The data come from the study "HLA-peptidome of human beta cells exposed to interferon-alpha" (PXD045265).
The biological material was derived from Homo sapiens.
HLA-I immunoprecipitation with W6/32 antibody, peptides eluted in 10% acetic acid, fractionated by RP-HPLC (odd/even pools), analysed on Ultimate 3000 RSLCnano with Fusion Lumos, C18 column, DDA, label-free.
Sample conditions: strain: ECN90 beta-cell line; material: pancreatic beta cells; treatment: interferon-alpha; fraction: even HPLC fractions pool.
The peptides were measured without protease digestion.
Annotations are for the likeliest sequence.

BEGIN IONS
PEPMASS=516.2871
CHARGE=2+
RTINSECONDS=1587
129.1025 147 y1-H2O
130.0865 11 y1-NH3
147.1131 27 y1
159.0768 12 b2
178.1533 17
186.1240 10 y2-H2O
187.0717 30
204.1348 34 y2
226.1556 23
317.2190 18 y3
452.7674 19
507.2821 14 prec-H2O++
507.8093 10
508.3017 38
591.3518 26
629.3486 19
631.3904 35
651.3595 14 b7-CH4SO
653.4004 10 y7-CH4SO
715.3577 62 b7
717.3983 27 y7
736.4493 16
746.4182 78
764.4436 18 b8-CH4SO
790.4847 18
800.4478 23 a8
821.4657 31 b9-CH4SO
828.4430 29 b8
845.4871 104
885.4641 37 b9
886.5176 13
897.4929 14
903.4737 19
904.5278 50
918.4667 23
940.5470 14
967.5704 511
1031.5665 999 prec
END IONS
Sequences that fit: {"GTRPVGM[Oxidation]LGK": "90%"}
Modifications: oxidation on M7 | Elemental formula: C43H78N14O13S | Calculated monoisotopic mass: 1030.5594 Da | Precursor error: +0.3 ppm | Intensity explained: 59% | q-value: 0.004 | From protein: Pre-mRNA-splicing factor RBM22 (RBM22, Q9NW64) | Protein's organism: Homo sapiens | Precursor neutral mass: 1030.560 Da
Another precursor seems to contribute: KNAKPLSFK, 2+, precursor 516.81. Ions: y5 591.35, y7 790.48, b8 886.52, y8 904.53